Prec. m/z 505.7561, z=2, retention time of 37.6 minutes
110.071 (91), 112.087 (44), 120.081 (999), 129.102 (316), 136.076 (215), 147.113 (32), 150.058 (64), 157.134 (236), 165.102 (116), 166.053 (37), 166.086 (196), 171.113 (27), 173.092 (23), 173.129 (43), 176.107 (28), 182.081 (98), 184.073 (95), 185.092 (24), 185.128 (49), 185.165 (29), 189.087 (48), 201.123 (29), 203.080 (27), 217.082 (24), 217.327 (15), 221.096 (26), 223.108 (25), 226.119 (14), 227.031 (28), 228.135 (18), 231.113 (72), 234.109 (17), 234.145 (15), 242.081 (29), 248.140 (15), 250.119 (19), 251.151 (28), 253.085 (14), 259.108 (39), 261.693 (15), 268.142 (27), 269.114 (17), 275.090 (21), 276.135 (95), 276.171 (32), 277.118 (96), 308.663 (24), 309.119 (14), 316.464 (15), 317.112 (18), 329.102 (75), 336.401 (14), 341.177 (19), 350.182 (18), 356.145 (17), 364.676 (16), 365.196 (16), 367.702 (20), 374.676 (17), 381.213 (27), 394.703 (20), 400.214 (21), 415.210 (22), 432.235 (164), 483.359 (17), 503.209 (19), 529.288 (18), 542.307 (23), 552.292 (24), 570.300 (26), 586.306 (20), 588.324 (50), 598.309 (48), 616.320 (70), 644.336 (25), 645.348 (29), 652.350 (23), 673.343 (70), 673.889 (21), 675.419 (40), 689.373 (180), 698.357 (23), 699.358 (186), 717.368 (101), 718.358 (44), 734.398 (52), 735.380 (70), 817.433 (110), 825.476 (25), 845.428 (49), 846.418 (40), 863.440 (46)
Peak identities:
y1 +F 166.09
y6 735.38
y7 +Q 863.44
b2 +FQ 276.14
b3 +R 432.24
b4 +P 529.29
b5 +S 616.32
b5^2 308.66
b6 +T 717.37
b7 +Q 845.43
y2-17 277.12
y6-17 718.36
y7-17 846.42
b2-17 259.11
b3-17 415.21
b5-18 598.31
b6-18 699.36
b6-18^2 350.18
a2 248.14
a5 588.32
a6 689.37
a7 817.43
int PS 185.09
int ST 189.09
imm(R-17) 112.09
imm(F) 120.08
First choice: FQRPSTQF, probability 0.99
Mods: none
Chemical formula: C46H67N13O13
Mass error: -0.5 ppm
Explained intensity: 50%
Backbone bonds with an ion: 7 of 7
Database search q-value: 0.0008
Taxon: Homo sapiens
Measured neutral mass: 1009.498 Da
Order not fixed by the main ion series: none

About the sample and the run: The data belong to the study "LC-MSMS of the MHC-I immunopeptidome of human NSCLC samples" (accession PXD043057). This sample is of Homo sapiens origin. Sample conditions: material: lung tumor tissue; clinical group: non-small cell lung carcinoma; extract: MHC class I immunoprecipitation (W6/32), eluted peptides. The samples were not digested with a protease. Instrument used: orbitrap.